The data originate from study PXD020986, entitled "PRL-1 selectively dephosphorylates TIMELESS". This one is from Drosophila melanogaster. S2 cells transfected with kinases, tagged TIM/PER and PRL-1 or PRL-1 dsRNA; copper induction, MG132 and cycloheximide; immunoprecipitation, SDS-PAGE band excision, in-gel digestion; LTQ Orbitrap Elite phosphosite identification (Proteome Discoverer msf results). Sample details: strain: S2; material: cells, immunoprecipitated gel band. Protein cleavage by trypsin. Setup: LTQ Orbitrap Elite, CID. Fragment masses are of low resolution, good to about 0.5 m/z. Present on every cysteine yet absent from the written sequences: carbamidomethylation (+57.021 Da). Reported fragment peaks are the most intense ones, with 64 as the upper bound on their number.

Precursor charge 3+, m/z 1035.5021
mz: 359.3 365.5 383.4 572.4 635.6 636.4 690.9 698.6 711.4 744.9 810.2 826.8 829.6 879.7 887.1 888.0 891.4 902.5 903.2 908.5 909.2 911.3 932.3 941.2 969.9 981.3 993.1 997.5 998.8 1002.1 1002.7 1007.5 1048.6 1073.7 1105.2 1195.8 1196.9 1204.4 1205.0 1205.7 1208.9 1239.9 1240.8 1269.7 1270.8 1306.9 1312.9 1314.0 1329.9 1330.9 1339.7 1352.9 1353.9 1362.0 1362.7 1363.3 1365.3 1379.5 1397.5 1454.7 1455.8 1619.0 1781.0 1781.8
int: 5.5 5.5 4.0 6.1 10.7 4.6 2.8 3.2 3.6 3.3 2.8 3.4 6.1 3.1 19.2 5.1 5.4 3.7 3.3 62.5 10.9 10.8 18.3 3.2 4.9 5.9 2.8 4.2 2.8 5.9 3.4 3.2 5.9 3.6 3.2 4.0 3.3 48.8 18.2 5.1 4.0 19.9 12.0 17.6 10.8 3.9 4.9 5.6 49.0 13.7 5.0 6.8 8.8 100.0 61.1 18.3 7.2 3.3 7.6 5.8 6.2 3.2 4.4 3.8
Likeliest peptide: TPLAPM(ox)APTNTGGVYYGQPVEDKENVPSR (very high)
Modified residues: oxidation on M6
Elemental formula: C135H210N36O46S
Monoisotopic mass: 3103.4921 Da
Share of listed intensity explained: 45%
Bond coverage: 12 of 28
Precursor neutral mass: 3103.484 Da
Residues the ladder does not order: T1-A4, P5-M6, P8-T9, N10-T11, G12-V14, G17-Q18, P19-V20, E21-D22, K23-E24, N25-V26, P27-R29
Explained peaks: 359.3 y3, 383.4 b4, 572.4 y5, 635.6 y11++, 829.6 y7, 908.5 y25+++, 997.5 y18++, 1073.7 y9, 1105.2 y20++, 1204.4 y22++, 1239.9 y23++, 1269.7 y11, 1270.8 y11 isotope, 1362.0 y25++, 1454.7 y13, 1455.8 y13 isotope, 1781.0 y15, 1781.8 y15 isotope